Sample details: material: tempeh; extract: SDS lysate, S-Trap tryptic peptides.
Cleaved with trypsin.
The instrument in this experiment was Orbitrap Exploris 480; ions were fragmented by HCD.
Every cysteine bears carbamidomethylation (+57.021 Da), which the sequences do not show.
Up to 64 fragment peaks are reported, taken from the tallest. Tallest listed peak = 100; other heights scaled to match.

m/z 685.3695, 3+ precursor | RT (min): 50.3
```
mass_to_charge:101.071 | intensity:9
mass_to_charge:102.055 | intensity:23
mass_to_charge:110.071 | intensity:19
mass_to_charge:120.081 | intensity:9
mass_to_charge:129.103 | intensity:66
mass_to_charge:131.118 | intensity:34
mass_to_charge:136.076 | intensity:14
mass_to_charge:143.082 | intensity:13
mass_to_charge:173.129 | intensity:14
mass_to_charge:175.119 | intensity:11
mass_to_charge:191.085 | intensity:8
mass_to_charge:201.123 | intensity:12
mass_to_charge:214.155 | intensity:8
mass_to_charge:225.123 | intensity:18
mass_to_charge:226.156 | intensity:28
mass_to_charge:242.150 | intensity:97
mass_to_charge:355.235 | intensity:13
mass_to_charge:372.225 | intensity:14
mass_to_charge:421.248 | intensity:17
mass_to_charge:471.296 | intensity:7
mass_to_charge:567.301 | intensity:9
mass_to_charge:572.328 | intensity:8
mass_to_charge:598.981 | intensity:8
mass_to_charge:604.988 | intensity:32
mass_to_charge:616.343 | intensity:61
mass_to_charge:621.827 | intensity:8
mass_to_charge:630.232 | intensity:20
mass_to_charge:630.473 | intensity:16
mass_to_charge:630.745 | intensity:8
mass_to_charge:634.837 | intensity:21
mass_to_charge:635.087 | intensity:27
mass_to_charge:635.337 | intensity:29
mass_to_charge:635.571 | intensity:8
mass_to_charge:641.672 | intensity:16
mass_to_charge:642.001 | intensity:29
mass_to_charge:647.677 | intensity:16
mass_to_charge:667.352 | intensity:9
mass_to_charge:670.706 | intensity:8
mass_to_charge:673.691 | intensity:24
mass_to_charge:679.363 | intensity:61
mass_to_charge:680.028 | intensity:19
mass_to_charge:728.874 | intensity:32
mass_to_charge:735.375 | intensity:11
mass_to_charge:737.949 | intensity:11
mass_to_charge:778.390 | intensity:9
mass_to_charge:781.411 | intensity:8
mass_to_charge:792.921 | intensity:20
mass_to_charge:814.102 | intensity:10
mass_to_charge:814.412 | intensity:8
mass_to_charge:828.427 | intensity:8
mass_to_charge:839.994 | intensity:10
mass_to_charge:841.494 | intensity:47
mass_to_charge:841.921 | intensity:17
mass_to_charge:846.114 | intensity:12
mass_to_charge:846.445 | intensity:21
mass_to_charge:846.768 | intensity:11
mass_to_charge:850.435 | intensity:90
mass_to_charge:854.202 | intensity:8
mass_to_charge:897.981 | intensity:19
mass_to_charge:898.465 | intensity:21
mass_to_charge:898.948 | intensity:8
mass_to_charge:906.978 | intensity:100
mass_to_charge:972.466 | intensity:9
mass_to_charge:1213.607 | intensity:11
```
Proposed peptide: LQLN(deam)KVDENGTPKPSSLGR - good, 90%
Mods: deamidation on N4; Chemical formula: C87H148N26O31; Calculated mass: 2053.0804 Da; Explained intensity: 57%; Bonds covered: 9 of 18; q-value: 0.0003; Observed mass: 2053.087 Da; Order taken from the database: V6-D7, E8-T11, P12-K13, P14-G18
Marked peaks: [(101.071, "imm Q"), (102.055, "imm E"), (173.129, "int(SL-CO)"), (175.119, "y1"), (201.123, "int(SL)"), (214.155, "a2"), (225.123, "b2-NH3"), (226.156, "int(PK)"), (242.150, "b2"), (355.235, "b3"), (421.248, "y8 2+"), (604.988, "y17 3+"), (616.343, "y6"), (621.827, "y12 2+"), (647.677, "y18 3+"), (679.363, "precursor-H2O 3+"), (728.874, "y14 2+"), (792.921, "y15 2+"), (841.494, "y8"), (841.921, "y16-NH3 2+"), (850.435, "y16 2+"), (897.981, "y17-H2O 2+"), (898.465, "y17-NH3 2+"), (906.978, "y17 2+"), (1213.607, "b11")]